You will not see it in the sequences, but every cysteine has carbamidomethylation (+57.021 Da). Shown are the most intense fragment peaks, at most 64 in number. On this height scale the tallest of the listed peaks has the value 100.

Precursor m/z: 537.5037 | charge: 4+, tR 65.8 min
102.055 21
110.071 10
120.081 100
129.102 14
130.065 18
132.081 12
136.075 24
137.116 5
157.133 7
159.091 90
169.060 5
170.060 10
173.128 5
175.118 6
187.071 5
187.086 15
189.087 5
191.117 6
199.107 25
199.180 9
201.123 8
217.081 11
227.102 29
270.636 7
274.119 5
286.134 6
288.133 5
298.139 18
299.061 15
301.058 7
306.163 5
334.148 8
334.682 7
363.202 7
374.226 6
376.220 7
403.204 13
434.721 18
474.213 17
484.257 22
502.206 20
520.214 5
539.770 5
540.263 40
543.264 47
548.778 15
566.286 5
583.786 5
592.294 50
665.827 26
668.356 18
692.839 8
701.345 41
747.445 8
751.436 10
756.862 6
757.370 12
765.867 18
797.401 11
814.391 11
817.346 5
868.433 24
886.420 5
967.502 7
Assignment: EGFWPEAFSEVAEKHNNR (prob. 99%)
Modified residues: none | Precursor mass error: -0.5 ppm | Backbone bonds with an ion: 14 of 17 | From protein: Probable RNA-binding protein EIF1AD (EIF1AD, Q8N9N8) | Residues: 99-116 | Protein's organism: Homo sapiens | Neutral mass: 2145.986 Da
Identified fragments: 120.081 [imm F], 159.091 [imm W], 592.294 [y10++], 543.264 [y14+++], 701.345 [y12++], 540.263 [y4+], 227.102 [int PE], 665.827 [y11++], 199.107 [int PE-CO], 868.433 [y7+], 484.257 [y8++], 102.055 [a1+], 502.206 [b4-H2O+], 668.356 [y5+], 298.139 [int PEA], 434.721 [y7++], 765.867 [y13++], 548.778 [y9++], 403.204 [y3+], 814.391 [y14++], 217.081 [int SE], 797.401 [y6+], 110.071 [imm H], 692.839 [y12-NH3++], 334.682 [y5++], 967.502 [y8+], 270.636 [y4++], 175.118 [y1+], 756.862 [y13-H2O++], 539.770 [y9-H2O++], 520.214 [b4+], 187.071 [b2+], 817.346 [b7+], 169.060 [b2-H2O+], 583.786 [y10-NH3++], 189.087 [int SE-CO]

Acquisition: The sample was prepared from Homo sapiens. Recorded for this sample: extract: whole proteome; method: triplex SILAC (light/medium/heavy), basic reversed-phase fractionation, Q Exactive; silac mix: light lenalidomide 1 uM, medium lenalidomide 10 uM, heavy DMSO; fraction: 08. Peptides were produced with trypsin as the protease. How were the ions fragmented? By HCD.